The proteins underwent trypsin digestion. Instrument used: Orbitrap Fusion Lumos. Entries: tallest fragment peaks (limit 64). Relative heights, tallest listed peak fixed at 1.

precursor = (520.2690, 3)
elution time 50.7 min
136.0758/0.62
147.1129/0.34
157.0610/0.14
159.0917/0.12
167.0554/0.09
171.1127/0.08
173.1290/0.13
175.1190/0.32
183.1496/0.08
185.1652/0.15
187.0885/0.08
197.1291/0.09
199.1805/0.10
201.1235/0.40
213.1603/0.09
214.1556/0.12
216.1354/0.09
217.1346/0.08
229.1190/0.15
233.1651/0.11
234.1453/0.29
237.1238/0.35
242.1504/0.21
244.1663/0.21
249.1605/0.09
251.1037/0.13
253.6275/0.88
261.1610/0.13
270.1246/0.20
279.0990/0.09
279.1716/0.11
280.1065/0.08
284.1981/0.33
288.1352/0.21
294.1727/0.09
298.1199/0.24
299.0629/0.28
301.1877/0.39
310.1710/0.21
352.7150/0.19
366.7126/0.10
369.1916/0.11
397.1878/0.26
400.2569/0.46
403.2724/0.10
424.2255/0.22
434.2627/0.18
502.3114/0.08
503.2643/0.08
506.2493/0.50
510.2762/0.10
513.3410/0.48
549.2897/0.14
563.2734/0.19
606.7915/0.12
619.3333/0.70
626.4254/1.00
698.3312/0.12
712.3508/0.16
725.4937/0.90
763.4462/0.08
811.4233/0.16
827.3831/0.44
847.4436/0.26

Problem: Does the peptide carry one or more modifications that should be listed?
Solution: Yes. Modification(s): deamidation on N9.

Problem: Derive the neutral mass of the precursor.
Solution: It is 1557.785 Da, since (m/z − 1.00728) × 3 gives that value.

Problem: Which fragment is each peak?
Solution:
147.1129,y1 +K
234.1453,y2 +S
434.2627,y4 +SL
549.2897,y5 +N(+0.98)
712.3508,y6 +Y
827.3831,y7 +D
294.1727,b2 +HR
506.2493,b4 +PD
253.6275,b4 2+
619.3333,b5 +L
310.1710,b5 2+
366.7126,b6 2+ +I
847.4436,b7 +D
424.2255,b7 2+
563.2734,b9 2+ +YN(+0.98)
606.7915,b10 2+ +S
216.1354,y2-H2O
698.3312,b12-NH3 2+
369.1916,int(RPD)
136.0758,immonium Y

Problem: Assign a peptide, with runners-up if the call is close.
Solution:
  HRPDLIDYN(+0.98)SLSK (0.99)

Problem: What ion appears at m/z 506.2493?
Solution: The signal at m/z 506.2493 corresponds to b4, namely the first 4 residues (HRPD), charge 1+.

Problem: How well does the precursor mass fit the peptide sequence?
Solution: Against the calculated m/z of 520.2669, the error is +4.1 ppm.

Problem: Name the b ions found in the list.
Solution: b2, b4, b5, b6, b7, b9 and b10.